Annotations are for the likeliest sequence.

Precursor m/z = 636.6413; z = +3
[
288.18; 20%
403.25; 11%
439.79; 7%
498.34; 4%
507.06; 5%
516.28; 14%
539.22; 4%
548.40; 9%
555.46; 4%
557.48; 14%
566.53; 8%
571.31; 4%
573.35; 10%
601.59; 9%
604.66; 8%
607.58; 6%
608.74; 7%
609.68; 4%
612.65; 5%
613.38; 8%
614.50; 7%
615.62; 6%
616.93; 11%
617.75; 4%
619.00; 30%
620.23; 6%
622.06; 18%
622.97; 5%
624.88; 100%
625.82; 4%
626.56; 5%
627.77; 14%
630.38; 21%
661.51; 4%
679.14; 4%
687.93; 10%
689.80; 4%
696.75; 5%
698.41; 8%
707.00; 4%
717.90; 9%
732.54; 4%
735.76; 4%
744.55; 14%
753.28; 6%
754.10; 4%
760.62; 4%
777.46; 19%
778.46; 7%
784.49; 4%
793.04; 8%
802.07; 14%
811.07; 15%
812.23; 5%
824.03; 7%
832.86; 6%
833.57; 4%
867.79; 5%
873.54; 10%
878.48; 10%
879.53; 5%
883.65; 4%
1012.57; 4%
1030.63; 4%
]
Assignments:
  288.18 y2 +IR
  403.25 y3 +D
  630.38 y5 +NL
  777.46 y6 +F
  878.48 y7 +T
  573.35 b5
  811.07 b14++
  498.34 y4-H2O
  613.38 y5-NH3
  557.48 b10-H2O++
  687.93 b12-H2O++
  744.55 b13-H2O++
  802.07 b14-H2O++
  778.46 y6 isotope
  879.53 y7 isotope
Sequence: ENSQNKEAETFNLDIR
Confidence in the match: confident
Modified residues: none
Calculated mass: 1906.9021 Da
Explained intensity: 30%
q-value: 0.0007
Protein: Putative p76 membrane protein (MHJ_0494, Q4A9J1)
Position in protein: 1277-1292
Organism: Mesomycoplasma hyopneumoniae
Neutral mass: 1906.902 Da
Order not shown by the fragments: E1-N5, K6-E9, N12-L13, I15-R16

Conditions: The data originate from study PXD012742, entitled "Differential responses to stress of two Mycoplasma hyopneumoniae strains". The study covers Mesomycoplasma hyopneumoniae J and Mesomycoplasma hyopneumoniae 7448. Recorded for this sample: strain: 7448; treatment: control (no stress). Digestion was done with trypsin. The measurements used LTQ Orbitrap Elite as the mass spectrometer and CID for fragmentation. Fragment m/z values are accurate only to about 0.5.